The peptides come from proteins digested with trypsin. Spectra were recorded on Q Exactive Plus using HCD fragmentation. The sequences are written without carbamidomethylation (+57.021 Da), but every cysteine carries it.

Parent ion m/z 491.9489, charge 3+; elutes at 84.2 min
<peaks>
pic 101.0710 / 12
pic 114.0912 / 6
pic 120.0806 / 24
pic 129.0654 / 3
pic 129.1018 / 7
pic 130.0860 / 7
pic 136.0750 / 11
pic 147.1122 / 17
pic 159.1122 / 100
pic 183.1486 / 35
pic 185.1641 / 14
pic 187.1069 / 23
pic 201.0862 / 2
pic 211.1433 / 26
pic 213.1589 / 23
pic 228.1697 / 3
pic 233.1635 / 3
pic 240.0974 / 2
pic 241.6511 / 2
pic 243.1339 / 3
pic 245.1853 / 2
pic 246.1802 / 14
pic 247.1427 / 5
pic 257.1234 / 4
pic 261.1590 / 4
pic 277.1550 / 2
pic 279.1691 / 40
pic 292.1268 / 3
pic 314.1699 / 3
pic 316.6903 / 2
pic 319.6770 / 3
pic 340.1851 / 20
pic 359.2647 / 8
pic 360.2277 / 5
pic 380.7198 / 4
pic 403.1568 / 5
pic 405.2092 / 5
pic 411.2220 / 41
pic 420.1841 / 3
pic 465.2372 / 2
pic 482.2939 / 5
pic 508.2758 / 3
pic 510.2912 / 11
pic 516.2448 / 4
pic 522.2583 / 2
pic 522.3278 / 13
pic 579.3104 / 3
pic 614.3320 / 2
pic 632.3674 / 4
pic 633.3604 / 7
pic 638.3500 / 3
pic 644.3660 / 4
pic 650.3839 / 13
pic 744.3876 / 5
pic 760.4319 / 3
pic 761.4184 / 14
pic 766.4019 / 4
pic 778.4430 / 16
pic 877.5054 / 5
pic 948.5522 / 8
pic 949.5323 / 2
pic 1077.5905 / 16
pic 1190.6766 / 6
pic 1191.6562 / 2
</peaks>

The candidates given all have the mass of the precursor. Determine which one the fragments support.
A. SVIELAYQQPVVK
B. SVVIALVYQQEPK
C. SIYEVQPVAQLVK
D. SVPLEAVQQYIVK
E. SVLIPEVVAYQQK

Answer: D
The b and y ions that match come to 4 for A, 3 for B, 3 for C, 12 for D and 3 for E.

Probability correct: 99%
Matched peaks:
ion	m/z
y1	147.1122
y2	246.1802
y3	359.2647
y4	522.3278
y5	650.3839
y6	778.4430
y7	877.5054
y8	948.5522
y9	1077.5905
y10	1190.6766
y11++	644.3660
b2	187.1069
y1-H2O	129.1018
y1-NH3	130.0860
y2-H2O	228.1697
y5-NH3	633.3604
y6-NH3	761.4184
b5-H2O	508.2758
b6-H2O	579.3104
a2	159.1122
internal PL-CO	183.1486
internal IV-CO	185.1641
internal EA	201.0862
internal PL	211.1433
internal IV	213.1589
internal LE	243.1339
internal QQ	257.1234
internal YI	277.1550
internal QY	292.1268
internal LEA	314.1699
internal PLE	340.1851
internal QYI	405.2092
internal PLEA	411.2220
internal QQY	420.1841
internal PLEAV	510.2912
internal PLEAVQ	638.3500
Imm-Q	101.0710
Imm-Y	136.0750